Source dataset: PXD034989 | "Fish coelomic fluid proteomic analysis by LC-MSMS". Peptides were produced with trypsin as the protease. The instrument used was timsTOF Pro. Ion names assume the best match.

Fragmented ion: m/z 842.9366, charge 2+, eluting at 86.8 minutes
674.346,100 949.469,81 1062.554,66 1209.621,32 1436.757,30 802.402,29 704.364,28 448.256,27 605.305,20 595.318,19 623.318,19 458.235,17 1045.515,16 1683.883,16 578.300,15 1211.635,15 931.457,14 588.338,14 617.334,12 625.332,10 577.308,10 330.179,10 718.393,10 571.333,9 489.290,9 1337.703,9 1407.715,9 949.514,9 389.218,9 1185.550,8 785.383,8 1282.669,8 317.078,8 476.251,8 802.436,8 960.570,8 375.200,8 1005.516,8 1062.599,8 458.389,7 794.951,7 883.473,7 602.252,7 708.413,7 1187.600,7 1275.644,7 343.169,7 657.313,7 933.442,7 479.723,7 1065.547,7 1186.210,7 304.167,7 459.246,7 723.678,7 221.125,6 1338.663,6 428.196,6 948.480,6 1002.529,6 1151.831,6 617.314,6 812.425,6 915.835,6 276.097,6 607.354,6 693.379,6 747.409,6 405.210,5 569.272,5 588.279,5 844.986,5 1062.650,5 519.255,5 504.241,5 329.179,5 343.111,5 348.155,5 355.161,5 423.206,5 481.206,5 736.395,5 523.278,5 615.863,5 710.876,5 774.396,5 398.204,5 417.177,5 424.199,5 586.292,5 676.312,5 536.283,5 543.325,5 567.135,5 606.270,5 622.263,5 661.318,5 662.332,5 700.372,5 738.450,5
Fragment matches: 674.346 y6, 949.469 y8, 1062.554 y9, 1209.621 y10, 1436.757 y13, 802.402 y7, 448.256 a5, 605.305 y10 2+, 623.318 b6, 458.235 b5-H2O, 1045.515 y9-NH3, 931.457 y8-H2O, 617.334 y5, 330.179 b3-H2O, 718.393 b7-H2O, 1337.703 y12, 389.218 y3, 785.383 y7-NH3, 476.251 b5, 375.200 int(VGAF), 883.473 b8, 657.313 y6-NH3, 221.125 a2, 405.210 b4, 504.241 y4, 329.179 int(TVGA), 736.395 b7, 523.278 y9-NH3 2+, 536.283 int(FIFQ)
Peptide candidates:
1) FTVGAFIFQGLDNQK, probability 0.99
Calculated monoisotopic mass: 1683.8621 Da | Matched intensity: 53% | Measured neutral mass: 1683.859 Da | Residues whose order the peaks leave open: F1-T2, N13-K15